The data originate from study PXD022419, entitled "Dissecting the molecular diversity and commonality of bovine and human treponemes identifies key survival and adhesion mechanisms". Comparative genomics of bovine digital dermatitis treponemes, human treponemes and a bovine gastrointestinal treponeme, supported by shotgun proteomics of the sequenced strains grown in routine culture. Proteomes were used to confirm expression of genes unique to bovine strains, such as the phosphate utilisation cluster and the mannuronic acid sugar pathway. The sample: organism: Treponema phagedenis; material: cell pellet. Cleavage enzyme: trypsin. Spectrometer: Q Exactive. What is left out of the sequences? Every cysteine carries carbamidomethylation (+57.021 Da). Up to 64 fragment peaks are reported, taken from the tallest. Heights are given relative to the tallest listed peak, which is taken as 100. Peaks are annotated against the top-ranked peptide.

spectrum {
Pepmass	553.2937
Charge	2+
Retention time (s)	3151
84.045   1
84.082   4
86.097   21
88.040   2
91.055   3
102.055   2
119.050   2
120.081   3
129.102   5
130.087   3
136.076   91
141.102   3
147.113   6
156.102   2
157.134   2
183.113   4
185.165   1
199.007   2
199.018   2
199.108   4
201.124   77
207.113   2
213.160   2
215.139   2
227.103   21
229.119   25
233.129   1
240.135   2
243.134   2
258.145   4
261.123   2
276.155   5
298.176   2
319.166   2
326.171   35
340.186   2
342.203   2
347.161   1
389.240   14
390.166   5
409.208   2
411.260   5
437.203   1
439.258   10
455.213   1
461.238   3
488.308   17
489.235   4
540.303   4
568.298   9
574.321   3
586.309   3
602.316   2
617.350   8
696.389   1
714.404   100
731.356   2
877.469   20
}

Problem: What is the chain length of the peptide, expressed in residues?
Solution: Length: 9 residues.

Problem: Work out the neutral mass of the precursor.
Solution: By the relation M = (m/z − 1.00728) × 2, M is 1104.573 Da.

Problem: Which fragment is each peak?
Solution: {"147.113": "y1+", "276.155": "y2+", "389.240": "y3+", "488.308": "y4+", "617.350": "y5+", "714.404": "y6+", "877.469": "y7+", "229.119": "b2+", "489.235": "b4+", "129.102": "y1-H2O+", "130.087": "y1-NH3+", "258.145": "y2-H2O+", "696.389": "y6-H2O+", "88.040": "a1+", "201.124": "a2+", "461.238": "a4+", "185.165": "int(VL-CO)", "199.108": "int(PE-CO)", "213.160": "int(VL)", "215.139": "int(LE-CO)", "227.103": "int(PE)", "233.129": "int(YP-CO)", "243.134": "int(LE)", "261.123": "int(YP)", "326.171": "int(PEV)", "342.203": "int(EVL)", "390.166": "int(YPE)", "439.258": "int(PEVL)", "568.298": "int(PEVLE)", "84.045": "Imm-E-H2O", "84.082": "Imm-K-NH3", "86.097": "Imm-L/I", "102.055": "Imm-E", "136.076": "Imm-Y"}

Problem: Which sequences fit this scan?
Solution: DLYPEVLEK
Match confidence: confident

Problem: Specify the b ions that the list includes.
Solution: b2 and b4.

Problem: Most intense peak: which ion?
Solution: The identity of the m/z 714.404 peak is y6+: the last 6 residues (PEVLEK), charge 1+.

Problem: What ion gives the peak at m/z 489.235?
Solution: What appears at m/z 489.235 is b4+, namely the first 4 residues (DLYP), charge 1+.